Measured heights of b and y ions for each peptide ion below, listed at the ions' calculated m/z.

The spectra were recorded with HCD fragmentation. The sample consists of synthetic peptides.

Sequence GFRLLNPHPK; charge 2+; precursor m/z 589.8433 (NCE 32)
147.113	20 <y1>
205.097	2 <b2>
244.166	100 <y2>
351.208	4 <b6++>
361.198	5 <b3>
381.224	4 <y3>
399.735	9 <b7++>
468.264	14 <b8++>
478.277	5 <y4>
516.791	3 <b9++>
587.366	6 <b5>
592.320	1 <y5>
701.409	40 <b6>
705.404	2 <y6>
798.462	6 <b7>
818.488	3 <y7>
935.521	94 <b8>

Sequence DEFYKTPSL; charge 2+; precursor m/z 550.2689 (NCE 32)
132.102	19 <y1>
219.134	13 <y2>
245.077	100 <b2>
316.187	66 <y3>
392.145	18 <b3>
417.234	34 <y4>
428.234	3 <y7++>
545.329	35 <y5>
555.209	4 <b4>
708.393	35 <y6>
784.351	14 <b6>
855.461	17 <y7>
968.436	4 <b8>

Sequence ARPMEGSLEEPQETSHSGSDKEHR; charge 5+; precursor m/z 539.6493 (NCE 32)
175.119	12 <y1>
228.146	7 <b2>
285.161	3 <y4++>
293.144	4 <b5++>
312.178	12 <y2>
321.655	3 <b6++>
365.171	6 <b7++>
414.194	3 <y11+++>
414.702	3 <y7++>
421.713	4 <b8++>
441.220	5 <y3>
456.239	11 <b4>
458.218	10 <y8++>
499.894	3 <y13+++>
526.747	8 <y9++>
532.245	100 <y14+++>
570.263	11 <y10++>
585.281	13 <b5>
620.787	20 <y11++>
642.303	17 <b6>
684.342	5 <y5>
685.308	32 <y12++>
729.335	39 <b7>
749.337	19 <y13++>
771.374	4 <y6>
797.864	44 <y14++>
828.396	10 <y7>
842.419	12 <b8>
862.385	4 <y15++>
915.428	11 <y8>
926.906	3 <y16++>
971.461	10 <b9>
1052.487	2 <y9>
1100.504	3 <b10>
1240.567	2 <y11>

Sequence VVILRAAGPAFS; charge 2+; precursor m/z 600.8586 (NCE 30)
106.050	4 <y1>
199.144	52 <b2>
253.118	48 <y2>
312.228	11 <b3>
390.758	5 <b8++>
421.208	12 <y4>
439.285	9 <b9++>
474.803	9 <b10++>
478.230	13 <y5>
501.790	1 <y10++>
581.413	8 <b5>
620.304	2 <y7>
652.450	5 <b6>
723.488	34 <b7>
776.405	12 <y8>
780.509	37 <b8>
889.489	21 <y9>
948.599	100 <b10>
1002.573	49 <y10>
1095.667	3 <b11>
1101.641	4 <y11>

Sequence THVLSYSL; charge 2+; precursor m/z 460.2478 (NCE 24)
132.102	96 <y1>
219.134	100 <y2>
239.114	15 <b2>
338.182	25 <b3>
351.184	2 <b6++>
382.197	4 <y3>
394.701	16 <b7++>
469.229	1 <y4>
538.298	29 <b5>
701.362	51 <b6>
788.394	79 <b7>

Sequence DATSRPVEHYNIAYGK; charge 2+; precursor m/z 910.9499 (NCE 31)
147.113	3 <y1>
204.134	13 <y2>
367.198	25 <y3>
438.235	15 <y4>
483.246	5 <y8++>
497.241	18 <b9++>
531.252	6 <b5>
551.319	3 <y5>
578.773	19 <b10++>
635.794	100 <b11++>
665.362	4 <y6>
692.336	41 <b12++>
727.855	39 <b13++>
809.386	9 <b14++>
828.425	5 <y7>
837.897	4 <b15++>
853.436	12 <y15++>
856.416	13 <b8>
965.484	4 <y8>
993.475	11 <b9>
1156.538	7 <b10>
1270.581	9 <b11>
1290.648	5 <y11>
1383.665	6 <b12>
1454.702	16 <b13>
1617.766	5 <b14>